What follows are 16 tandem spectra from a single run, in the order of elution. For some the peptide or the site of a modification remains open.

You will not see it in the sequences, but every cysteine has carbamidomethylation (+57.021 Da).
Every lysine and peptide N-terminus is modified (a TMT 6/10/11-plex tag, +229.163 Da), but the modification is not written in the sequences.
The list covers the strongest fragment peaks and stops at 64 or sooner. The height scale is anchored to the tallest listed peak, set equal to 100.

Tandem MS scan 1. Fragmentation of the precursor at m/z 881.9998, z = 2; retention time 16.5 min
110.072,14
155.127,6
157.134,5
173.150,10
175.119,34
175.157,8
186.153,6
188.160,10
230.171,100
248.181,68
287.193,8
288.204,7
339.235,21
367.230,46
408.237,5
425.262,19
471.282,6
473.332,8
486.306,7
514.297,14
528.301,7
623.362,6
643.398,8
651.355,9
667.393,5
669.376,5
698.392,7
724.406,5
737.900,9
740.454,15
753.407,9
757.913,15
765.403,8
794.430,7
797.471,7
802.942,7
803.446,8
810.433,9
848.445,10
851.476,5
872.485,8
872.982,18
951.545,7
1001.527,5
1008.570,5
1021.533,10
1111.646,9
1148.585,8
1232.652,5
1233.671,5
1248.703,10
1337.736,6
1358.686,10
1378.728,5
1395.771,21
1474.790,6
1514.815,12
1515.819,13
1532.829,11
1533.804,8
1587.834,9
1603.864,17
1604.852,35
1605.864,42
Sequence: HIVDTRQQEHIR at M+2 (0.65)
Assignments: y1 175.119, y2 288.204, y3 425.262, b1 367.230, y3-NH3 408.237, a1 339.235, parent-NH3²⁺ 872.485, immonium H 110.072, cleaved tag 230.171, parent-NH3²⁺ 13C 872.982

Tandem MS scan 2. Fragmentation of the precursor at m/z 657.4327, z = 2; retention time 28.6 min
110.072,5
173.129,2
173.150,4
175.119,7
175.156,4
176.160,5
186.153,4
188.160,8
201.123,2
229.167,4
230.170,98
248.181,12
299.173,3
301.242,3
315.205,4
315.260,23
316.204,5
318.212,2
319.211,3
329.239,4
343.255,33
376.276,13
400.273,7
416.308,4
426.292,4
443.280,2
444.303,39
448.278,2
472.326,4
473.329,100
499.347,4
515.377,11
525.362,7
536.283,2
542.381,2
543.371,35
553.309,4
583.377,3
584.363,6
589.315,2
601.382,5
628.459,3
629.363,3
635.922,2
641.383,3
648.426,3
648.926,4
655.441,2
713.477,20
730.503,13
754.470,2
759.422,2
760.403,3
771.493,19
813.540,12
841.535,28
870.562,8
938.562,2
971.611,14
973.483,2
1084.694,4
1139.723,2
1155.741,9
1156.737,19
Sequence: RRGLQPK at M+1 (0.85)
Calculated mass: 1311.8505 Da | Share of listed intensity explained: 38% | Backbone bonds with an ion: 4 of 6 | Species: Homo sapiens
Assignments: y1 376.276, y2 473.329, y3 601.382, y5 771.493, y3-H2O 583.377, y3-NH3 584.363, y5-NH3 754.470, parent-NH3²⁺ 648.426, internal-GLQ 299.173, cleaved tag 230.170, parent-NH3²⁺ 13C 648.926

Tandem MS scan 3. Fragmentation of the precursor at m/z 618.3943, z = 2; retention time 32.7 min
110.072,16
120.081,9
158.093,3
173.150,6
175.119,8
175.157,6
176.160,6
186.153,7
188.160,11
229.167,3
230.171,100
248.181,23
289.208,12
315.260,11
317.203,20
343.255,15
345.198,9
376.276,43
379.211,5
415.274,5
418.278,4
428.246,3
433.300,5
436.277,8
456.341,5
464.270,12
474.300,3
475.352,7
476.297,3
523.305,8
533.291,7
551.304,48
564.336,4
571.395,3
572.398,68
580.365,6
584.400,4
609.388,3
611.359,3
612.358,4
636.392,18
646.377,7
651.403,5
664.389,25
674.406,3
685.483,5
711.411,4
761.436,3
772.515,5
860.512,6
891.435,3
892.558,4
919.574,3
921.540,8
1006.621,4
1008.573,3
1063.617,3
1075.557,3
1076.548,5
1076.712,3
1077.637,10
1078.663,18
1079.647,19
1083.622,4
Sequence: SFSIPVK (0.99)
Calculated mass: 1234.7691 Da | Mass error: +4.0 ppm | Share of listed intensity explained: 58% | Backbone bonds with an ion: 6 of 6 | Species: Homo sapiens
Assignments: y1 376.276, y3 572.398, y4 685.483, y5 772.515, b1 317.203, b2 464.270, b3 551.304, b4 664.389, b5 761.436, b6 860.512, b3-H2O 533.291, b4-H2O 646.377, a1 289.208, a2 436.277, a3 523.305, a4 636.392, parent-H2O²⁺ 609.388, immonium F 120.081, cleaved tag 230.171

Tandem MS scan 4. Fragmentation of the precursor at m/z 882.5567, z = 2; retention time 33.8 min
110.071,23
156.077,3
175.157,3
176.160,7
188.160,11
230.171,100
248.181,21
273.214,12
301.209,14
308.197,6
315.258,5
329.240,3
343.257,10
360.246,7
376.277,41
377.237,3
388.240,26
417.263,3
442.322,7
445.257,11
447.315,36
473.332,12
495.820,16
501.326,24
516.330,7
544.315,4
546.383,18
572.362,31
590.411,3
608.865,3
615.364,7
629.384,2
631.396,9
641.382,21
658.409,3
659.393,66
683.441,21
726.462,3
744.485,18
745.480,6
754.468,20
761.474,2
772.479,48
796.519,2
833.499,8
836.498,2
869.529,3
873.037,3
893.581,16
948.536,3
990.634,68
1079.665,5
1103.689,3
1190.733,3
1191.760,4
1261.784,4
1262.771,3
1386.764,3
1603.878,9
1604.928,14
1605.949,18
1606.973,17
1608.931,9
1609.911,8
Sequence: ASLASLPPLHVAK at M+2 (0.99)
Calculated mass: 1761.0918 Da | Share of listed intensity explained: 77% | Backbone bonds with an ion: 12 of 12 | Species: Homo sapiens
Assignments: y1 376.277, y2 447.315, y3 546.383, y4 683.441, y5 796.519, y6 893.581, y7 990.634, y7²⁺ 495.820, y10 1261.784, y10²⁺ 631.396, b1 301.209, b2 388.240, b3 501.326, b4 572.362, b5 659.393, b6 772.479, b7 869.529, b9 1079.665, b10²⁺ 608.865, b11²⁺ 658.409, b5-H2O 641.382, b6-H2O 754.468, a1 273.214, a2 360.246, a3 473.332, a6 744.485, parent-NH3²⁺ 873.037, internal-LPP 308.197, internal-PPLH 445.257, internal-PPLHVA 615.364, immonium H 110.071, cleaved tag 230.171

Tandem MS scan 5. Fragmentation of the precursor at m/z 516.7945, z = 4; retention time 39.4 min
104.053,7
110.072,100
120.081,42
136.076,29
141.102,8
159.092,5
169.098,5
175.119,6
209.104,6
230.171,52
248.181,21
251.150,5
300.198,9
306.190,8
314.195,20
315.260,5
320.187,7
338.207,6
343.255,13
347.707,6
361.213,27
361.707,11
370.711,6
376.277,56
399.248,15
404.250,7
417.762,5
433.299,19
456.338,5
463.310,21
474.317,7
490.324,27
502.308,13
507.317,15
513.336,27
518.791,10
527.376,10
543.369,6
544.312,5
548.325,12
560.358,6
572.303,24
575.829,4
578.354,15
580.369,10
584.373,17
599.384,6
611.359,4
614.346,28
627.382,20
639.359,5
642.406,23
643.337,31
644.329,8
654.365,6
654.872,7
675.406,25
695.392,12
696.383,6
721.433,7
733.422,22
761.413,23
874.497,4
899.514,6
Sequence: LALWGEHTGQLYSK at M+3 (0.35); LALWGEHTGQ(+0.98)LYSK at M+2 (0.10)
The extra dalton could be deamidation or an isotope peak.
Assignments for the first candidate: y1 376.277, y2 463.310, b1 343.255, b3 527.376, b6 899.514, b7²⁺ 518.791, a1 315.260, immonium H 110.072, immonium Y 136.076, immonium W 159.092, cleaved tag 230.171

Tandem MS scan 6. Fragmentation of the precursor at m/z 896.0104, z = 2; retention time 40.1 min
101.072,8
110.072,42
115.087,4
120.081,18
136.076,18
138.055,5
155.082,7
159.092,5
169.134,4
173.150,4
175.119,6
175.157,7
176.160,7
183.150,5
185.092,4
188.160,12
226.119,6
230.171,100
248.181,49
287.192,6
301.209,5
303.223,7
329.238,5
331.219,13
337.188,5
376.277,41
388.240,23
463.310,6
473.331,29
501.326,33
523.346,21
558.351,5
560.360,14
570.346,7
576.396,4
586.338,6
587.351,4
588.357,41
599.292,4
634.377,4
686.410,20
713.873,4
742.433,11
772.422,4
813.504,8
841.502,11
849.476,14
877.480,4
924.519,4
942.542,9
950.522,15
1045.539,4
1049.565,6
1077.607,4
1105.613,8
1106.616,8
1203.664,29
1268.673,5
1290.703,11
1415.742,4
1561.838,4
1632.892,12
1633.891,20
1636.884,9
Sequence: TGLSPGVTYYFK (0.99)
Calculated mass: 1790.0020 Da | Mass error: +2.4 ppm | Share of listed intensity explained: 64% | Backbone bonds with an ion: 11 of 11 | Species: Homo sapiens
Assignments: y1 376.277, y2 523.346, y3 686.410, y4 849.476, y5 950.522, y7 1106.616, y8 1203.664, y9 1290.703, b1 331.219, b2 388.240, b3 501.326, b4 588.357, b6 742.433, b7 841.502, b8 942.542, b9 1105.613, b10 1268.673, b11 1415.742, b4-H2O 570.346, a1 303.223, a3 473.331, a4 560.360, a7 813.504, internal-PG 155.082, internal-SP 185.092, immonium F 120.081, immonium Y 136.076, cleaved tag 230.171

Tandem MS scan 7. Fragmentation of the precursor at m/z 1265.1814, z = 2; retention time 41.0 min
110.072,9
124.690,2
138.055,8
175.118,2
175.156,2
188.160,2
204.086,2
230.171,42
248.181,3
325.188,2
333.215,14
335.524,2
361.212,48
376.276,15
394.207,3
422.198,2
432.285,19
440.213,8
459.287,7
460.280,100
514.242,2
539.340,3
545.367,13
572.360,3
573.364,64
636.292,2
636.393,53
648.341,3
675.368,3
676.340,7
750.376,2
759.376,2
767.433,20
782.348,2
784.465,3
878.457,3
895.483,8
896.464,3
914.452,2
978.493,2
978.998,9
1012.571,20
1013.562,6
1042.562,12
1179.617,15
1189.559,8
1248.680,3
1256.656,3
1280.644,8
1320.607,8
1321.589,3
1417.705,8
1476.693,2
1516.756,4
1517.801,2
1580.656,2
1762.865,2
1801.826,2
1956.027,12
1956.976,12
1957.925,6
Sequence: MVIPGGIDVHTHFQMPYK at M+1 (0.99)
Calculated mass: 2527.3485 Da | Share of listed intensity explained: 78% | Backbone bonds with an ion: 12 of 17 | Species: Homo sapiens
Assignments: y1 376.276, y2 539.340, y3 636.393, y4 767.433, y5 895.483, y6 1042.562, y7 1179.617, y15 1956.027, y15²⁺ 978.493, b1 361.212, b2 460.280, b3 573.364, b6 784.465, b8 1012.571, b11²⁺ 675.368, y5-NH3 878.457, a1 333.215, a2 432.285, a3 545.367, internal-IPGG 325.188, internal-PGGID 440.213, internal-THFQ 514.242, immonium H 110.072, cleaved tag 230.171, y15²⁺ 13C 978.998

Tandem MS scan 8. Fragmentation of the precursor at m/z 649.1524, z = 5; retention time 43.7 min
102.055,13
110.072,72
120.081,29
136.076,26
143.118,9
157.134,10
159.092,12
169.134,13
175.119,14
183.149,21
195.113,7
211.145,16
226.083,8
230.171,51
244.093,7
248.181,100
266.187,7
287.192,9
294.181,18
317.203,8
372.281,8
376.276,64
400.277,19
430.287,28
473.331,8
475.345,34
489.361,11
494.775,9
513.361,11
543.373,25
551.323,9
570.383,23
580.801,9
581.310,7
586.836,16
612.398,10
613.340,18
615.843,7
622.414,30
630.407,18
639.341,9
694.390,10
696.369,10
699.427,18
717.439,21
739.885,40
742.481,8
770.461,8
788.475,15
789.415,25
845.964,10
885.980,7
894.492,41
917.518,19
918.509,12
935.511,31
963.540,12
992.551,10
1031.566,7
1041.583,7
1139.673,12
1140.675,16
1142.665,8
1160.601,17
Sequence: SLLSSAENEPPVPLVSNWRPPQPINNR at M+1 (0.99)
Calculated mass: 3239.7254 Da | Share of listed intensity explained: 43% | Backbone bonds with an ion: 19 of 26 | Species: Homo sapiens
Assignments: y1 175.119, y5 613.340, y8 935.511, y10²⁺ 639.341, y11²⁺ 696.369, y12²⁺ 739.885, y13²⁺ 789.415, y14²⁺ 845.964, y15²⁺ 894.492, y17²⁺ 992.551, y18³⁺ 694.390, b1 317.203, b2 430.287, b3 543.373, b4 630.407, b5 717.439, b6 788.475, b7 917.518, b8 1031.566, b9 1160.601, y15-NH3²⁺ 885.980, b4-H2O 612.398, b5-H2O 699.427, b6-H2O 770.461, internal-PPV 294.181, immonium E 102.055, immonium W 159.092, cleaved tag 230.171

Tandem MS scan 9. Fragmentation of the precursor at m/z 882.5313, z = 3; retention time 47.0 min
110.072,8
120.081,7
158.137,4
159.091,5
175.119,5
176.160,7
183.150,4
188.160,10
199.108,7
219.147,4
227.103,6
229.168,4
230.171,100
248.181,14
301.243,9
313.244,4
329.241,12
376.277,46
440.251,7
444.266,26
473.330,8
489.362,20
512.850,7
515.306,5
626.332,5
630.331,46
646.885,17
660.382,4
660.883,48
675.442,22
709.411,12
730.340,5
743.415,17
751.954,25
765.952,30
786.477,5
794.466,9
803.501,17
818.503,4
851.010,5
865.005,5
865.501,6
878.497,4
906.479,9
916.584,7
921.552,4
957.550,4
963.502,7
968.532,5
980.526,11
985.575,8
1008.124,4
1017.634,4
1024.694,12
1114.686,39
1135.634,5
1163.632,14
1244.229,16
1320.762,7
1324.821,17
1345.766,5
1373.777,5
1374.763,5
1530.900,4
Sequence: VDADIYGKPIPTIQWIK at M+1 (0.99)
Calculated mass: 2643.5608 Da | Share of listed intensity explained: 69% | Backbone bonds with an ion: 16 of 16 | Species: Homo sapiens
Assignments: y1 376.277, y2 489.362, y3 675.442, y4 803.501, y5 916.584, y6 1017.634, y7 1114.686, y9 1324.821, y13²⁺ 1008.124, b1 329.241, b2 444.266, b3 515.306, b4 630.331, b5 743.415, b6 906.479, b7 963.502, b8 1320.762, b8²⁺ 660.883, b9²⁺ 709.411, b10 1530.900, b10²⁺ 765.952, b12²⁺ 865.005, b13²⁺ 921.552, b14²⁺ 985.575, y4-NH3 786.477, a1 301.243, internal-PT 199.108, internal-PTIQ 440.251, internal-PTIQW 626.332, immonium W 159.091, cleaved tag 230.171, b12²⁺ 13C 865.501

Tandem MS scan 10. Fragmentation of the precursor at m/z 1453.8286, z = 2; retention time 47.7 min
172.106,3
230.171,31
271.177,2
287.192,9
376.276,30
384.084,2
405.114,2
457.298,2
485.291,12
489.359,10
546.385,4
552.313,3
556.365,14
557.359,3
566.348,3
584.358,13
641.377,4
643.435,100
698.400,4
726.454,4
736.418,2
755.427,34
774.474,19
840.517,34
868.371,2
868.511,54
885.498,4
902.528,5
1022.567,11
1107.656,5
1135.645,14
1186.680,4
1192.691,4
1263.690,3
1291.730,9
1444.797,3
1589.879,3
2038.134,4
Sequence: GPTVGGGLPGIGVQGLEGNLQMPGIK at M+2 (0.90); GPTVGGGLPGIGVQ(+0.98)GLEGNLQMPGIK at M+1 (0.10)
The extra dalton could be deamidation or an isotope peak.
Calculated mass: 2903.6308 Da | Share of listed intensity explained: 90% | Backbone bonds with an ion: 17 of 25 | Species: Homo sapiens
Assignments for the first candidate: y1 376.276, y2 489.359, y3 546.385, y4 643.435, y5 774.474, y6 902.528, y9 1186.680, y15²⁺ 885.498, b1 287.192, b3 485.291, b4 584.358, b5 641.377, b6 698.400, b7 755.427, b8 868.511, b10 1022.567, b11 1135.645, b12 1192.691, b4-H2O 566.348, a3 457.298, a4 556.365, a8 840.517, internal-PGIGVQ 552.313, cleaved tag 230.171

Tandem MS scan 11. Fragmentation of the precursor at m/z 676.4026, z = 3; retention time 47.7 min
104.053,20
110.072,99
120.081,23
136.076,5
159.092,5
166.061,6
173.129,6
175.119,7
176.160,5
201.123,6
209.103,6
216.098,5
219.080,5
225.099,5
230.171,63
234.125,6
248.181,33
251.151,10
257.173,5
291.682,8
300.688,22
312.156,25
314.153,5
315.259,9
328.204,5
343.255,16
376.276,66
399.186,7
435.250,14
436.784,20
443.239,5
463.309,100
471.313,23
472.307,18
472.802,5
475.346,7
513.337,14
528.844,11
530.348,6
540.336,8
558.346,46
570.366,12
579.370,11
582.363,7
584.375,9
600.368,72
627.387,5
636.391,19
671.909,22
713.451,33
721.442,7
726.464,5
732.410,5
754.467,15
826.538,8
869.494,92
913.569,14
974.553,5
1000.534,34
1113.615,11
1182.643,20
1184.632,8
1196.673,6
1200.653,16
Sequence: IQSPVDMLSILHSK at M+1 (0.99)
Calculated mass: 2025.1698 Da | Share of listed intensity explained: 73% | Backbone bonds with an ion: 12 of 13 | Species: Homo sapiens
Assignments: y1 376.276, y2 463.309, y3 600.368, y3²⁺ 300.688, y4 713.451, y5 826.538, y6 913.569, b1 343.255, b2 471.313, b3 558.346, b5 754.467, b6 869.494, b7 1000.534, b8 1113.615, b9 1200.653, y3-H2O 582.363, y3-H2O²⁺ 291.682, b3-H2O 540.336, b9-H2O 1182.643, a1 315.259, a3 530.348, internal-LS-CO 173.129, internal-LS 201.123, internal-QS 216.098, internal-HS 225.099, internal-LH 251.151, internal-PVD 312.156, internal-SPVD 399.186, immonium M 104.053, immonium H 110.072, cleaved tag 230.171

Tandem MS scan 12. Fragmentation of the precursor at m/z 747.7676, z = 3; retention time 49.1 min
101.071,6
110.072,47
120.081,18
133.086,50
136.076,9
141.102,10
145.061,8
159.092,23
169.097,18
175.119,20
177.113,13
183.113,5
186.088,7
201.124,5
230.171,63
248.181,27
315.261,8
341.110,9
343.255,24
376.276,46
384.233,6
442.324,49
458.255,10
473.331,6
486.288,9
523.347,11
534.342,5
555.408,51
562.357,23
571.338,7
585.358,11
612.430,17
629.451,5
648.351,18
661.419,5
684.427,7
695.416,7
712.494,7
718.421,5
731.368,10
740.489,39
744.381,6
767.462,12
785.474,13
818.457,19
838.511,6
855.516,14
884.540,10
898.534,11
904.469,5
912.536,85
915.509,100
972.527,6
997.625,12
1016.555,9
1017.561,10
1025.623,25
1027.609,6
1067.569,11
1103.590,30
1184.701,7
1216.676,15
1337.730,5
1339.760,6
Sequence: LVIGQN(+0.98)GILSTPAVSCIIR (0.99)
Calculated mass: 2240.2765 Da | Mass error: +2.0 ppm | Share of listed intensity explained: 60% | Backbone bonds with an ion: 14 of 18 | Species: Homo sapiens
Assignments: y1 175.119, y5 648.351, y7 818.457, y8 915.509, y8²⁺ 458.255, y9 1016.555, y10 1103.590, y11 1216.676, b1 343.255, b2 442.324, b3 555.408, b4 612.430, b5 740.489, b6 855.516, b7 912.536, b8 1025.623, a1 315.261, a5 712.494, a7 884.540, a8 997.625, internal-PA-CO 141.102, internal-PA 169.097, internal-LS-H2O 183.113, internal-GQ 186.088, internal-LS 201.124, immonium Q 101.071, cleaved tag 230.171, y9 13C 1017.561

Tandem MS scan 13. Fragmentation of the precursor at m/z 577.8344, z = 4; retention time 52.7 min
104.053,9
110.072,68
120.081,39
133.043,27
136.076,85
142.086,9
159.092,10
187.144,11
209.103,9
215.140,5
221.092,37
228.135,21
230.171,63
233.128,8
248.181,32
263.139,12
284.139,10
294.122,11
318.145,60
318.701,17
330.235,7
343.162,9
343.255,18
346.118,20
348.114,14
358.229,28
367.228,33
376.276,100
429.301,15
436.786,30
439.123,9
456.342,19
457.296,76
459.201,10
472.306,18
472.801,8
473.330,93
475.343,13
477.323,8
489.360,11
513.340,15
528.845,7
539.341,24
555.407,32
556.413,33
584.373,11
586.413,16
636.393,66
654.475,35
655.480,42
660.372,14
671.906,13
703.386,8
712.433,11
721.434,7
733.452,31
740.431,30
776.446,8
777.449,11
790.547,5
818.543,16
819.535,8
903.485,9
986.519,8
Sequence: GAVPWYTINLDLPPYK at M+3 (0.98)
Calculated mass: 2304.2924 Da | Share of listed intensity explained: 39% | Backbone bonds with an ion: 7 of 15 | Species: Homo sapiens
Assignments: y1 376.276, y2 539.341, y3 636.393, y3²⁺ 318.701, y4 733.452, y4²⁺ 367.228, b2 358.229, b3 457.296, b5 740.431, a2 330.235, a3 429.301, a5 712.433, internal-NLD 343.162, immonium Y 136.076, immonium W 159.092, cleaved tag 230.171

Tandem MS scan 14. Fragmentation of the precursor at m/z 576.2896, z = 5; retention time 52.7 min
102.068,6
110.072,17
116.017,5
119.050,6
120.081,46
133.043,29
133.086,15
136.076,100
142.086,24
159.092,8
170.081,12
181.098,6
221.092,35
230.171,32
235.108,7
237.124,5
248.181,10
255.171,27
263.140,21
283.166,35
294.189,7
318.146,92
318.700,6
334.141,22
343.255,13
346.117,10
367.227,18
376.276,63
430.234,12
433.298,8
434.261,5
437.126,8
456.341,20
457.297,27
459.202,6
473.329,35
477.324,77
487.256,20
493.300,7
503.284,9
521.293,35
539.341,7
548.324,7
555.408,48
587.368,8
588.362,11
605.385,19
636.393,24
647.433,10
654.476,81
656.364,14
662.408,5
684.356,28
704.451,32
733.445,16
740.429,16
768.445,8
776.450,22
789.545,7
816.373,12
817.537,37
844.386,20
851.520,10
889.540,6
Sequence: FGSYCPTTCGIADFLSTYQTK at M+2 (0.90)
Calculated mass: 2874.3974 Da | Share of listed intensity explained: 39% | Backbone bonds with an ion: 8 of 20 | Species: Homo sapiens
Assignments: y1 376.276, y2 477.324, y3 605.385, y4 768.445, b2 434.261, b3 521.293, b4 684.356, b5 844.386, y3-H2O 587.368, y3-NH3 588.362, y3-H2O²⁺ 294.189, b3-H2O 503.284, a3 493.300, a4 656.364, internal-ADF 334.141, immonium F 120.081, immonium C(cam) 133.043, immonium Y 136.076, cleaved tag 230.171

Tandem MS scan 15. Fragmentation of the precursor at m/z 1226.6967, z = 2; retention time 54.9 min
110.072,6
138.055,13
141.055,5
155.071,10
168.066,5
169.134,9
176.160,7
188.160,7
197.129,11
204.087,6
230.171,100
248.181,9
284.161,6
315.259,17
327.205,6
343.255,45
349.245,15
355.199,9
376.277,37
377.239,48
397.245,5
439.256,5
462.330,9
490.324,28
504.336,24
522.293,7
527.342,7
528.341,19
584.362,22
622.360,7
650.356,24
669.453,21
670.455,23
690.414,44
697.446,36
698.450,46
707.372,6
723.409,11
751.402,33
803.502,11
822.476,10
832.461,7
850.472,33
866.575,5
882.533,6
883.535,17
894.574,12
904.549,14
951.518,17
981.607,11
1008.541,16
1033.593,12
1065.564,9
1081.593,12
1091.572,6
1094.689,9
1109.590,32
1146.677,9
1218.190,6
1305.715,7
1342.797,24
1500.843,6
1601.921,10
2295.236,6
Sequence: FICTVTGTPVIETIWQK at M+1 (0.99)
Calculated mass: 2450.3649 Da | Share of listed intensity explained: 60% | Backbone bonds with an ion: 15 of 16 | Species: Homo sapiens
Assignments: y1 376.277, y2 504.336, y3 690.414, y4 803.502, y5 904.549, y6 1033.593, y7 1146.677, y9 1342.797, y12 1601.921, b1 377.239, b2 490.324, b3 650.356, b4 751.402, b5 850.472, b6 951.518, b7 1008.541, b8 1109.590, b10 1305.715, b5-H2O 832.461, b8-H2O 1091.572, a1 349.245, a2 462.330, a3 622.360, a4 723.409, a5 822.476, a8 1081.593, internal-PV-CO 169.134, internal-PV 197.129, internal-GTPV 355.199, internal-PVIE 439.256, cleaved tag 230.171

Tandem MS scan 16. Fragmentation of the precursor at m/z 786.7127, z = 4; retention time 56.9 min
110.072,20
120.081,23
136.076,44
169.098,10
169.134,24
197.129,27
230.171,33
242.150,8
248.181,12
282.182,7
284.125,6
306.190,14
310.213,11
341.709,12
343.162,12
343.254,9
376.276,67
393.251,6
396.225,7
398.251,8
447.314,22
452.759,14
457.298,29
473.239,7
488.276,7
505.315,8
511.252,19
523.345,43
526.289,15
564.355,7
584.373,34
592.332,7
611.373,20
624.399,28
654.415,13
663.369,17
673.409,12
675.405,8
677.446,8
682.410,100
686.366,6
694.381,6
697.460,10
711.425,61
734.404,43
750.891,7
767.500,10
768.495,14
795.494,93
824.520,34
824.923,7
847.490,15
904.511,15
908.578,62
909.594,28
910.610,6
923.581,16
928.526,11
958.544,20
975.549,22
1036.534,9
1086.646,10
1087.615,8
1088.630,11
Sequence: LNPGALLPVLTDPALNDLYVISTFK at M+1 (0.98)
Calculated mass: 3141.8095 Da | Share of listed intensity explained: 62% | Backbone bonds with an ion: 12 of 24 | Species: Homo sapiens
Assignments: y1 376.276, y2 523.345, y3 624.399, y4 711.425, y6 923.581, y7 1086.646, b1 343.254, b2 457.298, b4 611.373, b5 682.410, b6 795.494, b7 908.578, a5 654.415, a6 767.500, internal-PA 169.098, internal-PV-CO 169.134, internal-PV 197.129, internal-GAL 242.150, internal-PAL 282.182, internal-DPA 284.125, internal-LPV 310.213, internal-LND 343.162, internal-PALN 396.225, internal-PALND 511.252, internal-PVLTD 526.289, immonium F 120.081, immonium Y 136.076, cleaved tag 230.171

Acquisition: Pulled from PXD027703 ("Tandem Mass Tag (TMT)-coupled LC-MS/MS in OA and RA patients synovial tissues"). The sample is from Homo sapiens. The sample: run type: fraction series; material: synovial tissue; mixed groups: rheumatoid arthritis pools and osteoarthritis pools; extract: high pH reversed-phase peptide fraction. Peptides were produced with trypsin as the protease. Instrument: Q Exactive; fragmentation: HCD.